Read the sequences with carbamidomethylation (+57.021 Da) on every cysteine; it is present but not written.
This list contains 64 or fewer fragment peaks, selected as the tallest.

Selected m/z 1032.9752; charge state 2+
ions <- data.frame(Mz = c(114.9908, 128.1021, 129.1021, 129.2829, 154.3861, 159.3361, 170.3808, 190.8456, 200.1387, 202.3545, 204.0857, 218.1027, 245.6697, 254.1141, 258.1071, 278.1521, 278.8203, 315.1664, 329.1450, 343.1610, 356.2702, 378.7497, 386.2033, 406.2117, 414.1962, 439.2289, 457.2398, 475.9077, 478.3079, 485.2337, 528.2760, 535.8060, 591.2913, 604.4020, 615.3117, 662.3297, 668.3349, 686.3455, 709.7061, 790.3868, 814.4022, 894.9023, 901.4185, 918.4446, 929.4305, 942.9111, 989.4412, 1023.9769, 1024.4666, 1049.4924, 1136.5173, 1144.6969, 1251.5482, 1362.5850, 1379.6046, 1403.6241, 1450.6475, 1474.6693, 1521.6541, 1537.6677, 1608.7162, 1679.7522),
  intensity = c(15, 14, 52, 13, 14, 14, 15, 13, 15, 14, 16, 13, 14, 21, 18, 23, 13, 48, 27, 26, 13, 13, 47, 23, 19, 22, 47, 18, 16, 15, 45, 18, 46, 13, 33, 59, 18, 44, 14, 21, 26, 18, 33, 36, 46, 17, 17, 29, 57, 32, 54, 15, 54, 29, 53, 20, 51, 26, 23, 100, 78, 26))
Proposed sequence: AKDAAASAQDSMQQAGQQMK
Probability: 0.99
Modifications: none
Chemical formula: C81H137N27O32S2
Precursor error: -0.3 ppm
Share of listed intensity explained: 75%
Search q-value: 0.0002
Measured neutral mass: 2063.936 Da
Residues whose order the peaks leave open: A1-K2, G16-Q17, M19-K20
Peak annotations:
1537.6677  y14
1608.7162  y15
662.3297  y6
1024.4666  parent-NH3²⁺
1251.5482  y11
1136.5173  y10
1379.6046  y12
129.1021  y1-H2O
1450.6475  y13
315.1664  b3
386.2033  b4
457.2398  b5
591.2913  y5
929.4305  b10
528.2760  b6
686.3455  b8
918.4446  y8
901.4185  y8-NH3
615.3117  b7
1049.4924  y9
1362.5850  y12-NH3
1023.9769  parent-H2O²⁺
329.1450  int. DAAA
814.4022  b9
1474.6693  b15
1679.7522  y16
406.2117  y3
278.1521  y2
439.2289  b5-H2O
790.3868  y7
1403.6241  b14
668.3349  b8-H2O
258.1071  int. DAA
200.1387  b2

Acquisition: Conditions of this sample: organism: Brassica napus; material: rapeseed protein isolate; extract: alkaline extraction, acid precipitation, soluble at pH 7.2, ultrafiltration 3 kDa. enzyme=trypsin. Fragmentation: HCD; instrument: Orbitrap Exploris 480.